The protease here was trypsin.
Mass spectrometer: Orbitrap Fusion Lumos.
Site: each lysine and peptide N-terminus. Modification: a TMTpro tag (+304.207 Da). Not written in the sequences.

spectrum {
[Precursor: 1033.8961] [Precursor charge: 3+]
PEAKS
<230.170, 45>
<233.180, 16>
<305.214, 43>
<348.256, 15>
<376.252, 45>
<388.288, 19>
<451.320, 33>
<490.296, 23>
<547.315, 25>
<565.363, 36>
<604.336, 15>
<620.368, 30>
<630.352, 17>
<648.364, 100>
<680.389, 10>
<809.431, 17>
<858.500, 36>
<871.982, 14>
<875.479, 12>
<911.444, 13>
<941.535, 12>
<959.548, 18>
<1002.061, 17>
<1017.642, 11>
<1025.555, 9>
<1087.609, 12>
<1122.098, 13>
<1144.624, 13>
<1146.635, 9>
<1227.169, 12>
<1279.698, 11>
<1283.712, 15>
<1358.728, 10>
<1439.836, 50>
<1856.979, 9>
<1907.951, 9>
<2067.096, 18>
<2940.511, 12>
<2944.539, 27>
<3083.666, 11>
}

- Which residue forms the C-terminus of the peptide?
  Lysine [K].

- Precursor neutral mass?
  M = (m/z − 1.00728) × 3 = 3098.666 Da.

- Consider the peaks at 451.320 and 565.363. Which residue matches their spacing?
  With a residue mass of 114.043, asparagine (N) matches the gap of 114.043.

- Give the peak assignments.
  451.320: y1+ | 565.363: y2+ | 680.389: y3+ | 809.431: y4+ | 1439.836: y7+ | 1856.979: y11+ | 376.252: b1+ | 490.296: b2+ | 547.315: b3+ | 648.364: b4+ | 858.500: b6+ | 959.548: b7+ | 1087.609: b8+ | 1144.624: b9+ | 1358.728: b11+ | 630.352: b4-H2O+ | 941.535: b7-H2O+ | 348.256: a1+ | 620.368: a4+ | 875.479: PTKED internal | 305.214: whole tag

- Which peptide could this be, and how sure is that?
  ANGTPITQGVDTSNPTKEDNK
How sure: 0.99
Not ruled out: none

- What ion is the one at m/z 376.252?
  The annotation at m/z 376.252 is b1+, which stands for the first residue (A), charge 1+.

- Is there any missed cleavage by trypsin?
  1 left uncut: after K17.

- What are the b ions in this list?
  b1, b2, b3, b4, b6, b7, b8, b9 and b11.

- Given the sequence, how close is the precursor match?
  The theoretical m/z is 1033.8961, which gives an error of 0.0 ppm.